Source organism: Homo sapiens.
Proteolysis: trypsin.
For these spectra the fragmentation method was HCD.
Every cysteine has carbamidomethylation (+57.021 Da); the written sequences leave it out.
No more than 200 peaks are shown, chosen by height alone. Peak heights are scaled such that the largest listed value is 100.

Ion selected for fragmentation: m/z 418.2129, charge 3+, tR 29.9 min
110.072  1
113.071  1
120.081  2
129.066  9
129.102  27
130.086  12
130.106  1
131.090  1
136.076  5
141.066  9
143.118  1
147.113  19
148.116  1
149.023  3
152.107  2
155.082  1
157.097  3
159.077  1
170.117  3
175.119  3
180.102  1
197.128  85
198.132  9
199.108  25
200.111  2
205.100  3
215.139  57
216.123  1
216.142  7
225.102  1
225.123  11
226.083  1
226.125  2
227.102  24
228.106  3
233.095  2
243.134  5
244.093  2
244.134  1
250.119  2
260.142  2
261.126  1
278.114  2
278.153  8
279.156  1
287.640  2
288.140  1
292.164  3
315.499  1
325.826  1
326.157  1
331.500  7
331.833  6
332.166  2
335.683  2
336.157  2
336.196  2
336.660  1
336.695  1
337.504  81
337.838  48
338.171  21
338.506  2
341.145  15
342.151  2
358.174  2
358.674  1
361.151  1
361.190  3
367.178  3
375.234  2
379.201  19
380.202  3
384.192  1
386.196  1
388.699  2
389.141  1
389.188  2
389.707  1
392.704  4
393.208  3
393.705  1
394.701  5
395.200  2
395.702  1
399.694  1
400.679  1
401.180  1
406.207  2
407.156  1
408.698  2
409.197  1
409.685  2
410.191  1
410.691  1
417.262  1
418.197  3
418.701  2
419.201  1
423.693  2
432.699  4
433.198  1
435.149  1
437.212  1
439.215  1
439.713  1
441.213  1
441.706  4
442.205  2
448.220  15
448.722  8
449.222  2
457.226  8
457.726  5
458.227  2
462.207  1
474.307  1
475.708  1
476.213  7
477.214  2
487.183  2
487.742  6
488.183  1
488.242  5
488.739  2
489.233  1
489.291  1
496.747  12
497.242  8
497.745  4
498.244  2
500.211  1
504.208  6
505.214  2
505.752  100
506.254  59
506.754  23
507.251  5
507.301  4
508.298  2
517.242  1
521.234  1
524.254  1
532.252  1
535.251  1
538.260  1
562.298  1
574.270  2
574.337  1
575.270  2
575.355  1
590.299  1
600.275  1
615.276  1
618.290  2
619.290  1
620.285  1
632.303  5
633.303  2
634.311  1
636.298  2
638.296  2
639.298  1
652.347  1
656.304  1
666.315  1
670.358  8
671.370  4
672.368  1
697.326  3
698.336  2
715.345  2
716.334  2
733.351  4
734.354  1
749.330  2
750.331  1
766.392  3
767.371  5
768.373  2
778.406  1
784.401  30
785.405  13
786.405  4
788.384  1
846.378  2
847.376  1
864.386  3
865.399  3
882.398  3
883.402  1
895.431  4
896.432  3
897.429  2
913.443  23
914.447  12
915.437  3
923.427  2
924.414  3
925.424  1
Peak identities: y1 +K at 147.113 | y2 +M at 278.153 | y3 +T at 379.201 | y5 +YK at 670.358 | y5++ at 335.683 | y6 +N at 784.401 | y6++ at 392.704 | y7 +E at 913.443 | y7++ at 457.226 | y8++ +P at 505.752 | y8+++ at 337.504 | y9++ +L at 562.298 | b2 +EL at 243.134 | y1-H2O at 129.102 | y1-NH3 at 130.086 | y2-H2O at 260.142 | y2-NH3 at 261.126 | y3-H2O at 361.190 | y5-H2O at 652.347 | y6-H2O at 766.392 | y6-NH3 at 767.371 | y6-NH3++ at 384.192 | y7-H2O at 895.431 | y7-H2O++ at 448.220 | y8-H2O++ at 496.747 | y8-NH3++ at 497.242 | b2-H2O at 225.123 | a2 at 215.139 | internal PE-CO at 199.108 | internal TM-CO at 205.100 | internal EN-H2O at 226.083 | internal PE at 227.102 | internal TM at 233.095 | internal EN at 244.093 | internal NY-CO at 250.119 | internal NY at 278.114 | internal YK at 292.164 | internal PEN at 341.145 | internal NYK at 406.207 | internal ENY at 407.156 | internal PENY at 504.208 | internal YKTM at 524.254 | internal ENYK at 535.251 | internal PENYK at 632.303 | internal PENYKT at 733.351 | imm. Y at 136.076 | y1-H2O M+1 at 130.106 | y1-NH3 M+1 at 131.090 | y1 M+1 at 148.116 | internal PE-CO M+1 at 200.111 | a2 M+1 at 216.142 | b2-H2O M+1 at 226.125 | internal PE M+1 at 228.106 | y2 M+1 at 279.156 | y8+++ M+1 at 337.838 | y8+++ M+2 at 338.171 | y8+++ M+3 at 338.506 | internal PEN M+1 at 342.151 | y3 M+1 at 380.202 | y6++ M+1 at 393.208 | y6++ M+2 at 393.705 | y7-H2O++ M+1 at 448.722 | y7-H2O++ M+2 at 449.222 | y7++ M+1 at 457.726 | y7++ M+2 at 458.227 | y8-NH3++ M+1 at 497.745 | y8-NH3++ M+2 at 498.244 | internal PENY M+1 at 505.214 | y8++ M+1 at 506.254 | y8++ M+2 at 506.754 | internal PENYK M+1 at 633.303 | internal PENYK M+2 at 634.311 | internal PENYKT M+1 at 734.354 | y6-NH3 M+1 at 768.373 | y6 M+1 at 785.405 | y6 M+2 at 786.405 | y7-H2O M+1 at 896.432 | y7-H2O M+2 at 897.429 | y7 M+1 at 914.447
Peptide: ELPENYKTMK
Assignment confidence: 99%
Elemental formula: C55H89N13O18S
Explained intensity: 72%
Bonds covered: 8 of 9
From protein: Nucleoside diphosphate-linked moiety X motif 6 (NUDT6, P53370)
Organism: Homo sapiens
Measured neutral mass: 1251.617 Da
Order not shown by the fragments: Y6-K7